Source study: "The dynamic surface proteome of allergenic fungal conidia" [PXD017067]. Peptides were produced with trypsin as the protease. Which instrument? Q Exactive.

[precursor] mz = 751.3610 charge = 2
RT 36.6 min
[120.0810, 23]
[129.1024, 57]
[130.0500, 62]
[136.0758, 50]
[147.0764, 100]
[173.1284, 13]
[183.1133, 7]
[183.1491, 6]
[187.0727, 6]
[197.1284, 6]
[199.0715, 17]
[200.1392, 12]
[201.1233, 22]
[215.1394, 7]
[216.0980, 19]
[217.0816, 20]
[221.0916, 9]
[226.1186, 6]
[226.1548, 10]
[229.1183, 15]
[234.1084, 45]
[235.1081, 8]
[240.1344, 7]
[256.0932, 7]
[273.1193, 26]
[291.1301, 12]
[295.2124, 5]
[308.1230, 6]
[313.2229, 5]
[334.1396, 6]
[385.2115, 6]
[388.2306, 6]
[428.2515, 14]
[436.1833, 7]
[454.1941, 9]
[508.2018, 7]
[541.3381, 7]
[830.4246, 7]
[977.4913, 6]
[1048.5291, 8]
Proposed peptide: AKLDISSDFAYGSQ
Conf.: 0.99
Mods: none; Molecular formula: C66H100N16O24; Monoisotopic mass: 1500.7096 Da; Share of listed intensity explained: 79%; Backbone bonds with an ion: 10 of 13; Protein match: peptidylprolyl isomerase (AA0117_g7784, A0A177DNQ8); Cleavage: one end was not made by the enzyme
Annotated peaks:
[120.0810, 23] (imm. F)
[129.1024, 57] (n/a)
[130.0500, 62] (y1-NH3)
[136.0758, 50] (imm. Y)
[147.0764, 100] (y1)
[173.1284, 13] (internal IS-CO)
[183.1133, 7] (b2-NH3)
[183.1491, 6] (n/a)
[187.0727, 6] (n/a)
[197.1284, 6] (n/a)
[199.0715, 17] (n/a)
[200.1392, 12] (b2)
[201.1233, 22] (internal IS)
[215.1394, 7] (n/a)
[216.0980, 19] (y2-H2O)
[217.0816, 20] (y2-NH3)
[221.0916, 9] (internal YG)
[226.1186, 6] (n/a)
[226.1548, 10] (n/a)
[229.1183, 15] (internal LD)
[234.1084, 45] (y2)
[235.1081, 8] (internal AY)
[240.1344, 7] (n/a)
[256.0932, 7] (n/a)
[273.1193, 26] (y3-H2O)
[291.1301, 12] (y3)
[295.2124, 5] (b3-H2O)
[308.1230, 6] (internal YGS)
[313.2229, 5] (b3)
[334.1396, 6] (internal DFA)
[385.2115, 6] (n/a)
[388.2306, 6] (n/a)
[428.2515, 14] (b4)
[436.1833, 7] (y4-H2O)
[454.1941, 9] (y4)
[508.2018, 7] (y5-NH3)
[541.3381, 7] (b5)
[830.4246, 7] (b8)
[977.4913, 6] (b9)
[1048.5291, 8] (b10)